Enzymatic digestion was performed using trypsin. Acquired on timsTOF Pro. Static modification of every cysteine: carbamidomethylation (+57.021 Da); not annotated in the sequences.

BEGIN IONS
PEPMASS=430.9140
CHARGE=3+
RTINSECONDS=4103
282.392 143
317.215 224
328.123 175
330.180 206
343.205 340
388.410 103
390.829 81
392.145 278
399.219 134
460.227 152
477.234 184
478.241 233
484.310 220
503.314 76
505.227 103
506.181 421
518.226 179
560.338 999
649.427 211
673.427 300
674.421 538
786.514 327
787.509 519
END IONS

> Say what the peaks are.
b3 = 392.145; a4 = 477.234; y4 = 503.314; b4 = 505.227; y5 = 560.338; y6 = 673.427; y7 = 786.514

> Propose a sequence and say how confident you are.
EFDILIGDIKK (99%)

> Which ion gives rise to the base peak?
Assignment for m/z 560.338: y5, i.e. the last 5 residues (GDIKK), charge 1+.

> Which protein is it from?
Lipoprotein (Fjoh_4478, A5FBE8), residues 74 to 84.

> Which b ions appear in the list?
b3 and b4.